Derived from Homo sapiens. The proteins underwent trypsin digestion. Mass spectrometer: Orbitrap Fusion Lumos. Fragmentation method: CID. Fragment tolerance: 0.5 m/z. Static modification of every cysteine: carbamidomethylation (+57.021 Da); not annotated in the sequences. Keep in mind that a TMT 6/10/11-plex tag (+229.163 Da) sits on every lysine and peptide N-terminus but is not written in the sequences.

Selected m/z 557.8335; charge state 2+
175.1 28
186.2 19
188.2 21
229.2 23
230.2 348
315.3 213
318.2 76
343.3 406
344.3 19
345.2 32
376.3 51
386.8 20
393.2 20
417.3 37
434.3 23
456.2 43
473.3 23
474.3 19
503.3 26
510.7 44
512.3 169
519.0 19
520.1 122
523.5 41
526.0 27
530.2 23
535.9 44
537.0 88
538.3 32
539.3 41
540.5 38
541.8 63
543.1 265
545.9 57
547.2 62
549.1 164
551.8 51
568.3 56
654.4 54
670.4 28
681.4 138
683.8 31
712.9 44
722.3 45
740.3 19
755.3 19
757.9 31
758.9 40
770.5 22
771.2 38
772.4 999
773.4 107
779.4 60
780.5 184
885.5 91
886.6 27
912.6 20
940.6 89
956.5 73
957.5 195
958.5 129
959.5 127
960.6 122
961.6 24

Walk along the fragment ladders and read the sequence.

For precursor m/z 557.8335 and charge 2+: neutral mass 1113.652 Da.

y series, reading in from the C-terminus, initial value water plus a proton (19.018):
y1 175.1: +156.1 = R
y3 434.3: +259.2 = a gap (could be C(+57.02) + V, or M + Q, in either order)
y4 547.2: +112.9 = L/I
y6 772.4: +225.2 = a gap (could be P + Q, in either order)
Last y -> MH+ (whole peptide): 342.3 = L/I with the terminal +229.16

Start at 1.007 (a proton) and follow the b series from the N-terminus:
b1 343.3: +342.3 = L/I with the terminal +229.16
b3 568.3: +225.0 = a gap (could be P + Q, in either order)
b4 681.4: +113.1 = L/I
b5 780.5: +99.1 = V
b6 940.6: +160.1 = C(+57.02)
Between the last b ion and the whole peptide (MH+ - H2O): 156.0 = R

From these steps alone: L[gap 225.0]LVCR. Any L could be I.

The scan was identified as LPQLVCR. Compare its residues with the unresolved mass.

The gap of 225.0 is PQ, calculated 225.111.
Calculated mass 1113.653 Da; observed 1113.652 Da.

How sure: 0.95
Matched peaks:
* 175.1 = y1
* 315.3 = a1
* 318.2 = y2-17
* 343.3 = b1
* 386.8 = y6^2
* 417.3 = y3-17
* 434.3 = y3
* 530.2 = y4-17
* 547.2 = y4
* 549.1 = precursor-18^2
* 568.3 = b3
* 681.4 = b4
* 755.3 = y6-17
* 772.4 = y6
* 773.4 = y6 M+1
* 780.5 = b5
* 940.6 = b6